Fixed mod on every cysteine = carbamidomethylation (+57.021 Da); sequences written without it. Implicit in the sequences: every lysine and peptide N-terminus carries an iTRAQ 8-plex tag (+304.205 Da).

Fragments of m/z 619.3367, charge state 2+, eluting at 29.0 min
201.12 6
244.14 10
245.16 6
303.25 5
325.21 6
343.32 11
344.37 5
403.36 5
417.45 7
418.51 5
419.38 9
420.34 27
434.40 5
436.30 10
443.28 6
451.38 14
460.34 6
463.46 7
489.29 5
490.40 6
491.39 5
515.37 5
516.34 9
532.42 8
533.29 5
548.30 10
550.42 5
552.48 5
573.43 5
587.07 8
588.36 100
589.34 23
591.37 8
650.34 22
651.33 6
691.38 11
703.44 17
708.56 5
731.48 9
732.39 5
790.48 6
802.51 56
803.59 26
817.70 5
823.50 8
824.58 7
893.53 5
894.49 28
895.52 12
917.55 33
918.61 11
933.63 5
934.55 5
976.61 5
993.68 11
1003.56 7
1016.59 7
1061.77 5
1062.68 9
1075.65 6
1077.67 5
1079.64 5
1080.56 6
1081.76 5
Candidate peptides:
1. MITHFER	likely, 70%
2. DITNWQR at M+1	long shot, 5%
Precursor neutral mass: 1236.659 Da
Assigned peaks (top candidate):
201.12 6 ?
244.14 10 ?
245.16 6 ?
303.25 5 ?
325.21 6 ?
343.32 11 ?
344.37 5 ?
403.36 5 ?
417.45 7 ?
418.51 5 ?
419.38 9 ?
420.34 27 ?
434.40 5 ?
436.30 10 b1
443.28 6 ?
451.38 14 y3
460.34 6 ?
463.46 7 ?
489.29 5 ?
490.40 6 ?
491.39 5 ?
515.37 5 ?
516.34 9 ?
532.42 8 ?
533.29 5 ?
548.30 10 ?
550.42 5 ?
552.48 5 ?
573.43 5 ?
587.07 8 ?
588.36 100 y4
589.34 23 y4 isotope
591.37 8 ?
650.34 22 b3
651.33 6 b3 isotope
691.38 11 ?
703.44 17 ?
708.56 5 ?
731.48 9 ?
732.39 5 ?
790.48 6 ?
802.51 56 y6
803.59 26 y6 isotope
817.70 5 ?
823.50 8 ?
824.58 7 ?
893.53 5 ?
894.49 28 ?
895.52 12 ?
917.55 33 b5-17
918.61 11 b5-17 isotope
933.63 5 ?
934.55 5 b5
976.61 5 ?
993.68 11 ?
1003.56 7 ?
1016.59 7 ?
1061.77 5 ?
1062.68 9 ?
1075.65 6 ?
1077.67 5 ?
1079.64 5 ?
1080.56 6 ?
1081.76 5 ?

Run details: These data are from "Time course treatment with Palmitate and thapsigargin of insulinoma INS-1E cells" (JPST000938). The biological source of the sample is Rattus rattus. Experimental condition: material: INS-1E insulinoma cells; strain: INS-1E. Protein digestion was performed with trypsin. MS/MS on LTQ Orbitrap Velos, fragmentation by CID. Expect fragment mass errors of up to 0.5 m/z.